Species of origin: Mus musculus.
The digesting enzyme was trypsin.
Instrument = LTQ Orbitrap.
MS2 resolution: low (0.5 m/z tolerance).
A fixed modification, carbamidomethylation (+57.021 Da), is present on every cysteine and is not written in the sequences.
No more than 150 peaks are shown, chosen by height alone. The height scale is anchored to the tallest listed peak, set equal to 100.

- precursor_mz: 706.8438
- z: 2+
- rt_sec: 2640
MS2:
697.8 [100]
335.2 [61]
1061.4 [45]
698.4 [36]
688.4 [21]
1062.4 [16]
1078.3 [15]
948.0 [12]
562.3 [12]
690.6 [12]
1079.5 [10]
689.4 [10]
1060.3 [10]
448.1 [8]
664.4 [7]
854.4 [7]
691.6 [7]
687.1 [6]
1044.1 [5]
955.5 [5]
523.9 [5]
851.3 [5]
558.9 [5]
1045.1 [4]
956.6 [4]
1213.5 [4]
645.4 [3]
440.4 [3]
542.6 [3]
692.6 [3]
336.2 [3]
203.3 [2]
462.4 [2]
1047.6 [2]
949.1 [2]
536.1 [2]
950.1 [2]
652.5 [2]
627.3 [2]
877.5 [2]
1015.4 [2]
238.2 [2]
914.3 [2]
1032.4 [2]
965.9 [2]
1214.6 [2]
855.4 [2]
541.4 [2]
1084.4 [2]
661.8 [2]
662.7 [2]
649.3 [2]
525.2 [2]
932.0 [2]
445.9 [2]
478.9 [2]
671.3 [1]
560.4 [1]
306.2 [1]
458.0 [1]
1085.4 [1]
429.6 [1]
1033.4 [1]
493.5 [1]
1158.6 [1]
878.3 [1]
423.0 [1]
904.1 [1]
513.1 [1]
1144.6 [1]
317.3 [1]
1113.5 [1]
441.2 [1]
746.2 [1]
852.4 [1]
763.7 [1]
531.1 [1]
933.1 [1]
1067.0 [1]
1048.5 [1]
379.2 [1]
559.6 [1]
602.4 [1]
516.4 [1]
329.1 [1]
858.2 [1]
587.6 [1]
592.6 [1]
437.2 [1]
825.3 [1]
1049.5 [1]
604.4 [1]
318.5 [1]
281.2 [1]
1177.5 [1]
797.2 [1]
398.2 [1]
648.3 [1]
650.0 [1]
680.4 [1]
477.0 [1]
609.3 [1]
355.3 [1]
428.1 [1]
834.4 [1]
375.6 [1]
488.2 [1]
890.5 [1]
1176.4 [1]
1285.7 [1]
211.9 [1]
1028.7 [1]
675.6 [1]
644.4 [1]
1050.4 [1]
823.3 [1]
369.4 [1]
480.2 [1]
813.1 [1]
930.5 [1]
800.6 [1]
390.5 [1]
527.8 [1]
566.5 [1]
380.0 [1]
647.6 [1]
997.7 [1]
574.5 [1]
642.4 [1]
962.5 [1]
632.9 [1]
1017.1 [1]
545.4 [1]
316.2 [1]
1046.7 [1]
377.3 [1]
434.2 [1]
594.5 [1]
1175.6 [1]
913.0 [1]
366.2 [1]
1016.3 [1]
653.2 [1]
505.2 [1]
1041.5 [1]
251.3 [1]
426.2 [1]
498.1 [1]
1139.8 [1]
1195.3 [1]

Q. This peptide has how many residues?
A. Length: 12 residues.

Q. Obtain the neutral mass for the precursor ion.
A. With 1.00728 as the proton mass, (m/z − 1.00728) × 2 = 1411.673 Da.

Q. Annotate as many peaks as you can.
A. {"238.2": "y2 +GR[+6.0201]", "335.2": "y3 +P", "448.1": "y4 +I", "562.3": "y5 +N", "854.4": "y7 +YE", "955.5": "y8 +T", "1213.5": "y10 +EE", "851.3": "b7", "1078.3": "b9 +NI", "1060.3": "b9-H2O", "1061.4": "b9-NH3", "697.8": "precursor-H2O(2+)", "852.4": "b7 iso1", "855.4": "y7 iso1", "956.6": "y8 iso1", "1062.4": "b9-NH3 iso1", "1079.5": "b9 iso1", "1214.6": "y10 iso1"}

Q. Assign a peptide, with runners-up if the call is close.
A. QAEETYENIPGR[+6.0201] [near certain, 99%]

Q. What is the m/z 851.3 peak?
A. The peak at m/z 851.3 is b7: the first 7 residues (QAEETYE), charge 1+.

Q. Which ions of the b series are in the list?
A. b7 and b9.